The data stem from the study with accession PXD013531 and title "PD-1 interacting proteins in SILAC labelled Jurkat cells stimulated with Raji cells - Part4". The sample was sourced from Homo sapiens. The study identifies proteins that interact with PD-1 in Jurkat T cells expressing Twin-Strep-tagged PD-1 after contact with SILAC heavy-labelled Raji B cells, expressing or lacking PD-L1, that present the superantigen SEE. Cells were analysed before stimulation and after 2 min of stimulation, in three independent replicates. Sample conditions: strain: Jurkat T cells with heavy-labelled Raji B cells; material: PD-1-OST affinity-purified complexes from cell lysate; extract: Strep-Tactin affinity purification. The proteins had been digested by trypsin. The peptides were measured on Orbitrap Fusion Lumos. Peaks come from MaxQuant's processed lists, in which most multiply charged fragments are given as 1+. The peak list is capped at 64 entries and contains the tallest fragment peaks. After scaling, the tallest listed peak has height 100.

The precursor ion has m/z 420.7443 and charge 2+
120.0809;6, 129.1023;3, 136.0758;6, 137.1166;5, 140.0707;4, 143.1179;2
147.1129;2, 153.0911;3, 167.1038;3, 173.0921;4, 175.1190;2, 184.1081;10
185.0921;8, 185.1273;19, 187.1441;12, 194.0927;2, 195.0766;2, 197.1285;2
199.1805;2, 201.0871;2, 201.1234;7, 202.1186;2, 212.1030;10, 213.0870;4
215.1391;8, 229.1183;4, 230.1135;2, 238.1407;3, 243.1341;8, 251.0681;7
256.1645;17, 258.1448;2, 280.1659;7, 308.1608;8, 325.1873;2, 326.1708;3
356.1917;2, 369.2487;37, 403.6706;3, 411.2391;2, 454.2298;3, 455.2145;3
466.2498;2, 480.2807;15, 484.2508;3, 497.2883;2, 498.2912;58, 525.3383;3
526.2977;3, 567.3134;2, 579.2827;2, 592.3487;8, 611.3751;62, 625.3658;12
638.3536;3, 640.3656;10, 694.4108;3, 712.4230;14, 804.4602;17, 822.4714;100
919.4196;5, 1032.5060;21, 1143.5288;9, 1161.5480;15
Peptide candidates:
  QTLELAR(+10), favoured
  QTLEIAR(+10), outside chance
These differ only by I and L, which have the same mass.
Observed mass: 839.474 Da
Ion assignments, assuming the first: 185.1273 -> y1; 187.1441 -> int(TL-CO); 197.1285 -> int(TL-H2O); 202.1186 -> a2; 212.1030 -> b2-H2O; 213.0870 -> b2-NH3; 215.1391 -> int(TL); 230.1135 -> b2; 243.1341 -> int(LE); 256.1645 -> y2; 325.1873 -> b3-H2O; 326.1708 -> b3-NH3; 369.2487 -> y3; 454.2298 -> b4-H2O; 455.2145 -> b4-NH3; 480.2807 -> y4-H2O; 498.2912 -> y4; 567.3134 -> b5-H2O; 611.3751 -> y5; 638.3536 -> b6-H2O; 694.4108 -> y6-H2O; 712.4230 -> y6